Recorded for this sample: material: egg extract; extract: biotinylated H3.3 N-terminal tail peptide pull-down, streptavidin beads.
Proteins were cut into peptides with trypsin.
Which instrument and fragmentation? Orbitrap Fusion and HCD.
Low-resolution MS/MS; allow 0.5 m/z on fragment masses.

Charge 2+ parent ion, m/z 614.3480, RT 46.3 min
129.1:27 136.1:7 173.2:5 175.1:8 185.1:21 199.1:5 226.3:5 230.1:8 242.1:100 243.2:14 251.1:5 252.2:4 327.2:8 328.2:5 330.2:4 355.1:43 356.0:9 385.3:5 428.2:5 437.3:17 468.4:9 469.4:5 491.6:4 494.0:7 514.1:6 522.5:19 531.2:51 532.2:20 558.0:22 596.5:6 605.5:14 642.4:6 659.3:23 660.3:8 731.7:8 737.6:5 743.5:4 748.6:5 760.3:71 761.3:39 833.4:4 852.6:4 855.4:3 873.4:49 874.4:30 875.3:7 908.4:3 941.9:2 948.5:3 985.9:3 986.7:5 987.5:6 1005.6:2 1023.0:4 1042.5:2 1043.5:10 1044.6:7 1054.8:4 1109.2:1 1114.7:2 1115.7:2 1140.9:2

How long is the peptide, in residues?
Its length is 11 residues.

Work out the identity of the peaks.
y1 +R 175.1 | y4 +PQM 531.2 | y5 +K 659.3 | y5 2+ 330.2 | y6 +T 760.3 | y7 +L 873.4 | y7 2+ 437.3 | y8 +L 986.7 | y9 +G 1043.5 | y9 2+ 522.5 | y10 +A 1114.7 | y10 2+ 558.0 | b2 +[Acetyl]-AA 185.1 | b3 +G 242.1 | b4 +L 355.1 | b5 +L 468.4 | y7-H2O 855.4 | a4 327.2 | parent-H2O 2+ 605.5 | b4 M+1 356.0 | y4 M+1 532.2 | y5 M+1 660.3 | y6 M+1 761.3 | y7 M+1 874.4 | y9 M+1 1044.6 | y10 M+1 1115.7

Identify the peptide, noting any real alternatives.
* [Acetyl]-AAGLLTKPQMR, probability 99%